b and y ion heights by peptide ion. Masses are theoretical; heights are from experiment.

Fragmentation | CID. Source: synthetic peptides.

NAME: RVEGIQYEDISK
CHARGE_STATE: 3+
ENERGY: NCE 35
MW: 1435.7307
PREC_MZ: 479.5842
m/e          Height       assignment
======================================
147.113      1            y1
174.118      1            y3(2+)
193.113      1            b3(2+)
221.624      1            b4(2+)
234.145      5            y2
256.177      1            b2
278.166      16           b5(2+)
296.153      1            y5(2+)
342.195      62           b6(2+)
347.229      2            y3
377.685      23           y6(2+)
385.219      4            b3
423.727      14           b7(2+)
442.241      100          b4
462.256      12           y4
488.248      1            b8(2+)
498.256      1            y8(2+)
526.767      1            y9(2+)
545.762      1            b9(2+)
555.325      85           b5
591.288      22           y10(2+)
591.298      22           y5
602.304      7            b10(2+)
645.820      4            b11(2+)
683.383      22           b6
754.362      92           y6
846.447      2            b7
882.420      9            y7
975.489      1            b8
1052.526     1            y9
1090.516     1            b9

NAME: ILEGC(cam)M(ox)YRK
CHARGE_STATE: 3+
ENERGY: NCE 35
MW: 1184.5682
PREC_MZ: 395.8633
m/e          Height       assignment
======================================
147.113      1            y1
152.111      1            y2(2+)
227.175      9            b2
303.214      1            y2
307.160      1            y4(2+)
356.218      1            b3
387.175      1            y5(2+)
413.239      1            b4
415.686      6            y6(2+)
480.207      100          y7(2+)
520.239      2            b8(2+)
536.749      36           y8(2+)
573.270      1            b5
613.313      1            y4
720.305      1            b6
830.365      1            y6

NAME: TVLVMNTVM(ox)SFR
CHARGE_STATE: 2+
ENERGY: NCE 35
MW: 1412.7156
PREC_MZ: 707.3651
m/e          Height       assignment
======================================
201.123      4            b2
314.207      35           b3
322.187      9            y2
378.689      1            y6(2+)
409.219      42           y3
413.276      38           b4
435.711      2            y7(2+)
501.231      8            y8(2+)
544.316      24           b5
550.765      10           y9(2+)
556.255      41           y4
607.307      100          y10(2+)
655.323      29           y5
658.359      13           b6
756.371      22           y6
759.407      10           b7
858.475      11           b8
870.414      77           y7
1001.454     88           y8
1005.511     25           b9
1092.543     8            b10
1100.523     34           y9
1213.607     15           y10
1239.611     12           b11